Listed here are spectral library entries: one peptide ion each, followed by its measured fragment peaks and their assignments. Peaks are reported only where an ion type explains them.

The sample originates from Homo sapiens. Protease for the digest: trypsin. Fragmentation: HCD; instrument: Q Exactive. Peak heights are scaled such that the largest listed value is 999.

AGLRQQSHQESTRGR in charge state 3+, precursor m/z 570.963
157.108 <35> "y1-H2O"
175.118 <49> "y1"
232.139 <27> "y2"
288.664 <132> "y5 2+"
353.185 <20> "y6 2+"
398.250 <41> "b4"
408.700 <21> "y7-NH3 2+"
417.216 <69> "y7 2+"
430.727 <27> "b8-H2O 2+"
439.731 <53> "b8 2+"
477.231 <24> "y8-NH3 2+"
485.745 <41> "y8 2+"
503.762 <88> "b9 2+"
529.259 <48> "y9 2+"
547.284 <26> "y14 3+"
564.958 <237> "precursor-H2O 3+"
565.288 <999> "precursor-NH3 3+"
568.284 <46> "b10 2+"
576.320 <38> "y5"
593.288 <57> "y10 2+"
648.313 <29> "y11-H2O 2+"
648.808 <55> "y11-NH3 2+"
654.364 <35> "b6"
657.317 <146> "y11 2+"
688.336 <69> "y6-NH3"
705.363 <59> "y6"
713.405 <28> "a7"
723.394 <24> "b7-H2O"
726.854 <77> "y12-NH3 2+"
740.368 <25> "b13 2+"
741.397 <82> "b7"
768.885 <36> "b14 2+"
783.396 <29> "y13-NH3 2+"
811.906 <35> "y14-NH3 2+"
816.396 <60> "y7-NH3"
833.420 <41> "y7"
878.457 <86> "b8"
1135.558 <40> "b10"
Probability correct: 0.99

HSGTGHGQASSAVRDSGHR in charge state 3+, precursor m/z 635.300
175.119 <362> "y1"
195.086 <45> "int. GH"
197.102 <56> "a2"
207.087 <26> "b2-H2O"
225.098 <428> "b2"
365.157 <32> "b4-H2O"
440.187 <33> "b5"
456.230 <342> "y4"
536.268 <28> "y10 2+"
560.602 <56> "y17 3+"
571.258 <35> "y5"
571.785 <31> "y11 2+"
577.247 <38> "b6"
589.614 <242> "y18 3+"
626.807 <160> "y12-H2O 2+"
627.297 <122> "y12-NH3 2+"
629.296 <999> "precursor-H2O 3+"
664.326 <186> "y13 2+"
716.323 <34> "b15-NH3 2+"
724.834 <111> "b15 2+"
732.857 <95> "y14 2+"
761.363 <157> "y15 2+"
796.861 <29> "b17 2+"
811.887 <103> "y16 2+"
831.392 <52> "y17-H2O 2+"
831.885 <95> "y17-NH3 2+"
840.400 <680> "y17 2+"
856.379 <41> "b18-H2O 2+"
865.385 <54> "b18 2+"
865.889 <89> "b18 2+ isotope"
874.914 <109> "y18-H2O 2+"
875.406 <145> "y18-NH3 2+"
883.916 <704> "y18 2+"
Probability correct: 0.99